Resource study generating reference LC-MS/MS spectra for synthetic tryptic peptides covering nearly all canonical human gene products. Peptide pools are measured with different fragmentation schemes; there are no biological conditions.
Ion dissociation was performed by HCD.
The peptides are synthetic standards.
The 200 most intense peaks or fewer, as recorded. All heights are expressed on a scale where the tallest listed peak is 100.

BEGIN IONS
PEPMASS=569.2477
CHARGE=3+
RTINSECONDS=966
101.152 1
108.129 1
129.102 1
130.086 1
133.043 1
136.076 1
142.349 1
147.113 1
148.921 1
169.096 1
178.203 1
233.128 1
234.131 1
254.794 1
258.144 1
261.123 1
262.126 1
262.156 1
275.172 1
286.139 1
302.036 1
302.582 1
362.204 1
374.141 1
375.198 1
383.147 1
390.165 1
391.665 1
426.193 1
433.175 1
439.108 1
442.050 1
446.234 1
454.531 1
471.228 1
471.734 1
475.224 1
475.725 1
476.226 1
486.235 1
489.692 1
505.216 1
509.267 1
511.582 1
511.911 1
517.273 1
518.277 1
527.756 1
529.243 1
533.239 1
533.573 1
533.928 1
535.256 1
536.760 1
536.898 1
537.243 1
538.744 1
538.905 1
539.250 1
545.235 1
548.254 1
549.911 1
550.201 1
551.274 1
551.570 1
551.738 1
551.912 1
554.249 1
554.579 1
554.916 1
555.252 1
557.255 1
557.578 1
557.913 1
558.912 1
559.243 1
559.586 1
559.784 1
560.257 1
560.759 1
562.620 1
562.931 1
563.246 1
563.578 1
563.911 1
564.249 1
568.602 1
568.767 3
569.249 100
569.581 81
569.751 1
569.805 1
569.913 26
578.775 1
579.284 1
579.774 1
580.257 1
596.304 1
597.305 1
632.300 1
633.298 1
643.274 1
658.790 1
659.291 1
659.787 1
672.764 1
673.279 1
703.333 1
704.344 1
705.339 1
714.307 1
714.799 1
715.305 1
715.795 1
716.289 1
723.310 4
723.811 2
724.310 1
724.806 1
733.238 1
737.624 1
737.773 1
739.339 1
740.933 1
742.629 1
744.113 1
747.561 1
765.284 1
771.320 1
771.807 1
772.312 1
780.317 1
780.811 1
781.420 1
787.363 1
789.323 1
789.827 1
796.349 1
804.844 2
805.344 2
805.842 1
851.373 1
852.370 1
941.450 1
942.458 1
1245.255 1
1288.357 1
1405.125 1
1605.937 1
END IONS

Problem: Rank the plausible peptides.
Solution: {"PYEC[Carbamidomethyl]SQC[Carbamidomethyl]GKSFSQK": "99%"}

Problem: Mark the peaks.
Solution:
147.11 y1
275.17 y2
362.20 y3
509.27 y4
596.30 y5
781.42 y7
941.45 y8
471.23 y8^2+
535.26 y9^2+
578.78 y10^2+
658.79 y11^2+
723.31 y12^2+
804.84 y13^2+
536.90 y13^3+
261.12 b2
390.17 b3
550.20 b4
765.28 b6
672.76 b11^2+
716.29 b12^2+
780.32 b13^2+
129.10 y1-H2O
130.09 y1-NH3
258.14 y2-NH3
714.31 y12-H2O^2+
714.80 y12-NH3^2+
771.81 b13-NH3^2+
233.13 a2
563.25 precursor-H2O^3+
563.58 precursor-NH3^3+
569.25 precursor^3+
133.04 immonium C(cam)
136.08 immonium Y
234.13 a2 isotope
262.13 b2 isotope
471.73 y8^2+ isotope
563.91 precursor-NH3^3+ isotope
564.25 precursor-NH3^3+ 2nd isotope
569.58 precursor^3+ isotope
569.91 precursor^3+ 2nd isotope
597.31 y5 isotope
659.29 y11^2+ isotope
659.79 y11^2+ 2nd isotope
715.31 y12-NH3^2+ isotope
723.81 y12^2+ isotope
724.31 y12^2+ 2nd isotope
724.81 y12^2+ 3rd isotope
772.31 b13-NH3^2+ isotope
805.34 y13^2+ isotope
805.84 y13^2+ 2nd isotope
942.46 y8 isotope